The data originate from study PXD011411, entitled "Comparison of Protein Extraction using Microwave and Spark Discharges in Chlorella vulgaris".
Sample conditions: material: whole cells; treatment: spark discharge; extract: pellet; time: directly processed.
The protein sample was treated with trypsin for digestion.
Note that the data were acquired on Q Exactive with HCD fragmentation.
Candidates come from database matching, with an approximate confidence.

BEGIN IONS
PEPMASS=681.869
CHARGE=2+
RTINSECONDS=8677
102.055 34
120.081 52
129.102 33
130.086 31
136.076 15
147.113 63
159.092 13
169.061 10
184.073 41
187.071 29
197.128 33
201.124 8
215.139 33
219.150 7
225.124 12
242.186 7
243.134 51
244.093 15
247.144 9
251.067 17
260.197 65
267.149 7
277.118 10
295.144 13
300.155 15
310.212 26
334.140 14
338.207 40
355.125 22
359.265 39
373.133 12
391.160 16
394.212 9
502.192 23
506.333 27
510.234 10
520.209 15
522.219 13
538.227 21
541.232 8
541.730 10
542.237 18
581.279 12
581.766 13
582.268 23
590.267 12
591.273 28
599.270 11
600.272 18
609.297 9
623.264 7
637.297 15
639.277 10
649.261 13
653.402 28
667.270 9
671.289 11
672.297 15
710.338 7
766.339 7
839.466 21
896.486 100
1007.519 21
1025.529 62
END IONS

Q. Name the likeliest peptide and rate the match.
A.
1. (pyro)-QIIEGGEFFVLK, firm

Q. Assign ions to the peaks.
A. 147.113 (y1+ +K), 260.197 (y2+ +L), 359.265 (y3+ +V), 506.333 (y4+ +F), 653.402 (y5+ +F), 839.466 (y7+ +GE), 896.486 (y8+ +G), 1025.529 (y9+ +E), 225.124 (b2+ +(pyro)-QI), 338.207 (b3+ +I), 710.338 (b7+), 129.102 (y1-H2O+), 130.086 (y1-NH3+), 242.186 (y2-H2O+), 1007.519 (y9-H2O+), 197.128 (a2+), 310.212 (a3+), 169.061 (internal-EG-H2O), 187.071 (internal-EG), 215.139 (internal-IE-CO), 219.150 (internal-FV-CO), 243.134 (internal-IE), 244.093 (internal-EGG), 247.144 (internal-FV), 267.149 (internal-FF-CO), 277.118 (internal-EF), 295.144 (internal-FF), 300.155 (internal-IEG), 334.140 (internal-GEF), 373.133 (internal-EGGE), 391.160 (internal-GGEF), 394.212 (internal-FFV), 102.055 (immonium E), 120.081 (immonium F)

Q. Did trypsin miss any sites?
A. Zero missed sites.

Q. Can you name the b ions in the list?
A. b2, b3 and b7.